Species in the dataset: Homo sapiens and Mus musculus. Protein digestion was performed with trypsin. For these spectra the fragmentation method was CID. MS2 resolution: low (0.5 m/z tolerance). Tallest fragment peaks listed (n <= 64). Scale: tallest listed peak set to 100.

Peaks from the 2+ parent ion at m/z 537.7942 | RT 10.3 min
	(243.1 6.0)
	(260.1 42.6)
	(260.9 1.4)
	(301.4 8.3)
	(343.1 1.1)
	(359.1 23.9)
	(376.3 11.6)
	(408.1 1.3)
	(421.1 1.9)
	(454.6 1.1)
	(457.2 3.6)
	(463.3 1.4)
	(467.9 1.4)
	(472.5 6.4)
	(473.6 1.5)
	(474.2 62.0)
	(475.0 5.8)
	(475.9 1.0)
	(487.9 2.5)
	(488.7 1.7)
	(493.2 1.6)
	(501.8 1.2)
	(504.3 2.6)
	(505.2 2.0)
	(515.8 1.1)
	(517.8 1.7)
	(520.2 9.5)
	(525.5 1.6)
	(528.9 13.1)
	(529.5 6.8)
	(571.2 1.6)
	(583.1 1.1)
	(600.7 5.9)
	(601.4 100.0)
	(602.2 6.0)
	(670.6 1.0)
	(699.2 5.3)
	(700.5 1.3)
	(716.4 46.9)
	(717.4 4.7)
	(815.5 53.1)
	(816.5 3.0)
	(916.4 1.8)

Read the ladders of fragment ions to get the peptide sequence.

In neutral form, the 2+ precursor at m/z 537.7942 has a mass of 1073.574 Da.

y ladder from the C-terminus, baseline water + proton = 19.018:
y1 376.3: +357.3 = K(+229.16)
y2 504.3: +128.0 = Q
y3 601.4: +97.1 = P
y4 716.4: +115.0 = D
y5 815.5: +99.1 = V
MH+ minus the last y ion: 259.1 = maybe C(+57.02) + V, or M + Q; order not shown

For the b series, read from the N-terminus and start from a proton (1.007):
b2 260.1: +259.1 = maybe C(+57.02) + V, or M + Q; order not shown
b4 474.2: +214.1 = maybe D + V, or L/I + T; order not shown
b6 699.2: +225.0 = maybe P + Q; order not shown
Remaining mass between the last b ion and MH+ - H2O: 357.4 = K(+229.16)

Partial sequence: [259.1]VDPQK(+229.16).

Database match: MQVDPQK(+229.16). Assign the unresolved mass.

MQ weighs 259.099, for the gap of 259.1.
The peptide's calculated mass is 1073.574 Da.

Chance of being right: 99%
Assigned peaks:
  601.4 y(3)
  474.2 b(4)
  815.5 y(5)
  716.4 y(4)
  260.1 b(2)
  359.1 b(3) or y(4)²⁺
  528.9 prec-H2O²⁺
  376.3 y(1)
  472.5 y(6)²⁺
  243.1 b(2)-NH3
  602.2 y(3) 13C
  475.0 b(4) 13C
  699.2 b(6)
  717.4 y(4) 13C
  457.2 b(4)-NH3
  816.5 y(5) 13C
  504.3 y(2)